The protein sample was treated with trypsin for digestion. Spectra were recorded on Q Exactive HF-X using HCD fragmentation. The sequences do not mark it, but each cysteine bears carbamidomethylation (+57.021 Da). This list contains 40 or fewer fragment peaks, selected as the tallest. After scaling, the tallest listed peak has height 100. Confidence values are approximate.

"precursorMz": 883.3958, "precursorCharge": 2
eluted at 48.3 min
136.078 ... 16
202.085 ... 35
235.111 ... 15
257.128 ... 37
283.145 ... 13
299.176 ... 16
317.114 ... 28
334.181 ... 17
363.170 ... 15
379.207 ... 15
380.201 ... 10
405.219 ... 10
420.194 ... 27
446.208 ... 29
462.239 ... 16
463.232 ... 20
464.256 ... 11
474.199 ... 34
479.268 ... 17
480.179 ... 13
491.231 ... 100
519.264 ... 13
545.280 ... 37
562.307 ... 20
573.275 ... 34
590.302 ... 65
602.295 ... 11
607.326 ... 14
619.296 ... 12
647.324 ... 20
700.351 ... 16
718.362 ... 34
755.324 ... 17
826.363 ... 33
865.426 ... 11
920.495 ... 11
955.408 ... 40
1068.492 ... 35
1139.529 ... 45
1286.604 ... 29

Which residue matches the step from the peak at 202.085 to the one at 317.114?
The gap equals 115.029 and corresponds to aspartate (D), which has a residue mass of 115.027.

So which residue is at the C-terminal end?
Arginine, written R.

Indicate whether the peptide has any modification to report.
Negative.

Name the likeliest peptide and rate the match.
{"NSDYFALEACEYQR": "almost certain"}

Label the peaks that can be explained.
- Y immonium, 136.078
- b2, 202.085
- b3, 317.114
- b4, 480.179
- y5, 755.324
- y6, 826.363
- y7, 955.408
- y8, 1068.492
- y9, 1139.529
- y10, 1286.604

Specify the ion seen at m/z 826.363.
Ion y6 is the peak at m/z 826.363: the last 6 residues (ACEYQR), charge 1+.

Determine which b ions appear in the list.
b2, b3 and b4.